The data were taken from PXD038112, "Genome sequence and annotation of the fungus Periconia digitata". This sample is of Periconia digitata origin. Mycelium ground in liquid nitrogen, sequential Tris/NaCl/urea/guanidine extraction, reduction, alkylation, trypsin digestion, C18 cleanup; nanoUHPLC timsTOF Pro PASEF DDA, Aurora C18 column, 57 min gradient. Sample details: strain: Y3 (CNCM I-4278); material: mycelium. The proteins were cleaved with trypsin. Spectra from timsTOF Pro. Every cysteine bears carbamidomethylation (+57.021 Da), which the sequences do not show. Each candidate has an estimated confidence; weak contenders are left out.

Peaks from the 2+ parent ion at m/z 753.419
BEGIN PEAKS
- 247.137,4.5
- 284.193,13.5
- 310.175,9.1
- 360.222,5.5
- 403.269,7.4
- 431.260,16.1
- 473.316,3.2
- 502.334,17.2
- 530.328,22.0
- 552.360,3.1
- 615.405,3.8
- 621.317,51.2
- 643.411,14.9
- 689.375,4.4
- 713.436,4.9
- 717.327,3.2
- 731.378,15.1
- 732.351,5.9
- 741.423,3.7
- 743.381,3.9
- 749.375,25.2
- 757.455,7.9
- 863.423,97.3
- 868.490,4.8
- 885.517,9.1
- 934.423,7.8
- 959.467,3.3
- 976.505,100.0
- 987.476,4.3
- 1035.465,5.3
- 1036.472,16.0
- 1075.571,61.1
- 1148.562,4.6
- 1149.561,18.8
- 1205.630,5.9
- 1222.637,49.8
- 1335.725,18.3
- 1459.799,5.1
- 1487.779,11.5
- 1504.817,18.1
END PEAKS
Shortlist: {"GILFVINQPDVYK": "high, 99%"}
Theoretical neutral mass: 1504.8290 Da
Explained intensity: 81%
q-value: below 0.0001
Protein: Nascent polypeptide-associated complex subunit alpha (PDIGIT_LOCUS1399, A0A9W4XDZ3)
Peaks accounted for: 284.19 b3, 310.18 y2, 403.27 a4, 431.26 b4, 502.33 a5, 530.33 b5, 621.32 y5, 643.41 b6, 731.38 y6-H2O, 732.35 y6-NH3, 749.38 y6, 757.46 b7, 863.42 y7, 868.49 b8-NH3, 885.52 b8, 959.47 y8-NH3, 976.51 y8, 1075.57 y9, 1205.63 y10-NH3, 1222.64 y10, 1335.73 y11